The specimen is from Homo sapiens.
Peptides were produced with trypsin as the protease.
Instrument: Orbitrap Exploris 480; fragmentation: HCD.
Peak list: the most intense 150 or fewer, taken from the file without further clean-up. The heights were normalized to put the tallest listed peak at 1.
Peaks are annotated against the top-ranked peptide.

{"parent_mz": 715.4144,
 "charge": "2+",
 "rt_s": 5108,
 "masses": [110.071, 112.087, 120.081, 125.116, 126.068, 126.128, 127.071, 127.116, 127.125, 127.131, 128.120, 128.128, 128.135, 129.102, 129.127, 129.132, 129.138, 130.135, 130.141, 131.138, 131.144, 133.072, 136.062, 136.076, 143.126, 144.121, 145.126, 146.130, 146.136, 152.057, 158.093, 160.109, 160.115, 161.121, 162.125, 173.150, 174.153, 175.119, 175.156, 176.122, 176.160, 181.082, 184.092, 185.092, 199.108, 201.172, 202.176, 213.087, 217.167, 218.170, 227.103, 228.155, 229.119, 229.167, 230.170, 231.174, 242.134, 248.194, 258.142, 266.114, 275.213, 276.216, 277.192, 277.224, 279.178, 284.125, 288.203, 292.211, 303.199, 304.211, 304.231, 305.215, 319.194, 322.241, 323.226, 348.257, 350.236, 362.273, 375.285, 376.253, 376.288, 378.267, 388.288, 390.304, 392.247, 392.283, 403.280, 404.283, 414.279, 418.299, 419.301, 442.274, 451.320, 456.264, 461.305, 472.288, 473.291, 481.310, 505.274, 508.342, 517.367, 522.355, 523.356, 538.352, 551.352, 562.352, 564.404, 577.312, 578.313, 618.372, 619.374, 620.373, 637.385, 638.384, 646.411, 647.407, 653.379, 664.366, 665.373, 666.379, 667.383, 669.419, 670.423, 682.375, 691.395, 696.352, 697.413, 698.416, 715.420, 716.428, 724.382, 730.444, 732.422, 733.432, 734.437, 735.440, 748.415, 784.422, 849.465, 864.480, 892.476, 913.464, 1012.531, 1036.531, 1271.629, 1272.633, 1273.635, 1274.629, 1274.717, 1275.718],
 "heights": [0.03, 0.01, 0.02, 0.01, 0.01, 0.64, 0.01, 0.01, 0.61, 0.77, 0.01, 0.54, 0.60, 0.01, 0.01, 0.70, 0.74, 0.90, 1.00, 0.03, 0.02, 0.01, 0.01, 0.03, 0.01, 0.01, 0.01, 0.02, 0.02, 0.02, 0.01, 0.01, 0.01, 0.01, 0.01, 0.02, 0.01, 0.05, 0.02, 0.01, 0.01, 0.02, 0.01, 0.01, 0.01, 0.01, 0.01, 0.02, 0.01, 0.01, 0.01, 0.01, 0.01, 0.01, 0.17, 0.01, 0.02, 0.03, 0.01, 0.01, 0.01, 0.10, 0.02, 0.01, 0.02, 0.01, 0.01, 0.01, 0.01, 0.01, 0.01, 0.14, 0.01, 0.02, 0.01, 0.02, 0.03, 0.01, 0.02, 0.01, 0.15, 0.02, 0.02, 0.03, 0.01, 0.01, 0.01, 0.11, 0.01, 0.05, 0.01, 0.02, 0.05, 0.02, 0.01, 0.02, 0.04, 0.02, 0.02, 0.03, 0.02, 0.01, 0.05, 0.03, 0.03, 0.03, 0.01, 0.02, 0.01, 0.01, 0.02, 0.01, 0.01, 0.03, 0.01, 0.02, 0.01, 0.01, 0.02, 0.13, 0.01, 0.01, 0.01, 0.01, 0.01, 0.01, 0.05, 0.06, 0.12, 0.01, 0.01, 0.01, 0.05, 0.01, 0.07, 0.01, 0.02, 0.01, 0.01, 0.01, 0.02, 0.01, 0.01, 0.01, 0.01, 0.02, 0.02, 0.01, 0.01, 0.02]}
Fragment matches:
reporter ion 126.128
reporter ion 127.125
reporter ion 127.131
reporter ion 128.128
reporter ion 128.135
reporter ion 129.127
reporter ion 129.132
reporter ion 129.138
reporter ion 130.135
reporter ion 130.141
reporter ion 131.138
reporter ion 131.144
tag ion 305.215
a1 390.304
b1 418.299
b1 isotope 419.301
y1 451.320
b2 517.367
y2 538.352
b3 646.411
y3 653.379
y4 784.422
a5 864.480
b5 892.476
y5 913.464
y6 1012.531
Best candidate: (+304.21)-LVEMDSK(+304.21)
Confidence: more likely than not, 80%
Other candidates: (+304.21)-VLEM(+15.99)EGK(+304.21) (less likely, 10%)
Another sequence also explains some of the peaks.
Precursor neutral mass: 1428.814 Da